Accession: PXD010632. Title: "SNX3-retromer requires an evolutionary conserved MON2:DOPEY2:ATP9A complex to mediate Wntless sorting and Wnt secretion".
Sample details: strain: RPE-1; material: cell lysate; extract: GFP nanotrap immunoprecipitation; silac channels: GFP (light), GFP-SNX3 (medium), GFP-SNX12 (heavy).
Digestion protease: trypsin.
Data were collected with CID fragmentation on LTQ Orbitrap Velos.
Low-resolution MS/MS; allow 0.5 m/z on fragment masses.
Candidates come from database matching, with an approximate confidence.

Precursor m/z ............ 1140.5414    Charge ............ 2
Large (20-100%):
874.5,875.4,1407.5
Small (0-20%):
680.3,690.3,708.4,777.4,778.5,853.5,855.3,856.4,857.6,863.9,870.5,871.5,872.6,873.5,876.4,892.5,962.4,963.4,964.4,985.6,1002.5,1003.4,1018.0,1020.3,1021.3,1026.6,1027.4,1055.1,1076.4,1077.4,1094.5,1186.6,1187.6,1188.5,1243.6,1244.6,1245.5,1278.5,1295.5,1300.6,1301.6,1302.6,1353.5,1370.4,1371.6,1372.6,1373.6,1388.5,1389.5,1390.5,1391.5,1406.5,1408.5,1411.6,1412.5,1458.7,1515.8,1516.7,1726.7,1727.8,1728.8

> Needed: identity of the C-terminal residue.
Arginine, symbol R.

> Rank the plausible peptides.
GGGGPGGGGPGGGSAGGPSQPPGGGGPGIR(+10.01) [almost certain]

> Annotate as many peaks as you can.
y9 777.4 | y10 874.5 | y11 1002.5 | y13 1186.6 | y14 1243.6 | y15 1300.6 | y16 1371.6 | y17 1458.7 | y18 1515.8 | y21(2+) 863.9 | y26(2+) 1026.6 | y27(2+) 1055.1 | b11 708.4 | b17 1094.5 | b19 1278.5 | b20 1406.5 | y10-H2O 856.4 | y11-NH3 985.6 | b11-H2O 690.3 | b15-H2O 962.4 | b17-H2O 1076.4 | b20-H2O 1388.5 | y9+i 778.5 | y10-H2O+i 857.6 | y10+i 875.4 | b15-H2O+i 963.4 | y11+i 1003.4 | b17-H2O+i 1077.4 | y13+i 1187.6 | y14+i 1244.6 | y15+i 1301.6 | y16+i 1372.6 | b20-H2O+i 1389.5 | y18+i 1516.7

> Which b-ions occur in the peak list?
b11, b17, b19 and b20.